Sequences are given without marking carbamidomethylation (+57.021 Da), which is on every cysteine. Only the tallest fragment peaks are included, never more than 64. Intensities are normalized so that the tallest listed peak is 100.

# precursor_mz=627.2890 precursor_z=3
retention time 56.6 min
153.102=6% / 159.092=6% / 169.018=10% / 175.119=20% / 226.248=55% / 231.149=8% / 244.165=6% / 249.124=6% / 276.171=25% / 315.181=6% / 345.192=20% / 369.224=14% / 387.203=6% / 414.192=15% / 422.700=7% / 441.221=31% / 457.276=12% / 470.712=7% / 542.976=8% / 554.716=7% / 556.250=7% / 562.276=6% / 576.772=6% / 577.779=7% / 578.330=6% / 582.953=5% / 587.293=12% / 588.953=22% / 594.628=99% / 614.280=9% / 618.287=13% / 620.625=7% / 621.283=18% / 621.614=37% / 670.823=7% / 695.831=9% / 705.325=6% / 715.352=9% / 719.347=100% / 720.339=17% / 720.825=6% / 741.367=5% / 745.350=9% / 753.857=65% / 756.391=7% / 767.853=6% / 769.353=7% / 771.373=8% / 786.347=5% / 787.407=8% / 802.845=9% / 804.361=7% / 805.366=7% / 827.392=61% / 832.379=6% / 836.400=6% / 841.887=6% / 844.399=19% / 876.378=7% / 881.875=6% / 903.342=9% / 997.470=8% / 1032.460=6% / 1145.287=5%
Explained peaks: 175.119 is y1 +R; 441.221 is y3 +HE; 556.250 is y4 +D; 414.192 is y6 2+ +RD; 614.280 is y9 2+ +VWD; 670.823 is y10 2+ +I; 719.347 is y11 2+ +P; 802.845 is y12 2+ +S(+79.97); 876.378 is y13 2+ +F; 276.171 is b2 +KF; 753.857 is y12-H3PO4 2+; 345.192 is b3-H3PO4; 594.628 is p-H3PO4 3+; 621.283 is p-H2O 3+; 621.614 is p-NH3 3+; 159.092 is immonium W
Peptide call: KFS(+79.97)PIVWDRDDHER, probability 99%
Modifications: phosphorylation on S3; Chemical formula: C80H119N24O27P; Mass error: +2.0 ppm; Matched intensity: 49%; Measured neutral mass: 1878.845 Da; Order not fixed by the main ion series: V6-D8, R9-D10, H12-E13

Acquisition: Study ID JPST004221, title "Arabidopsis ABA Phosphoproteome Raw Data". Origin (species): Arabidopsis thaliana. The sample: strain: Col-0; genotype: wild type; material: root; treatment: abscisic acid (ABA); dose: 50 µM; time: 0 min; extract: phosphopeptide enrichment (HAMMOC). The peptides come from proteins digested with trypsin. Acquired on Q Exactive with HCD.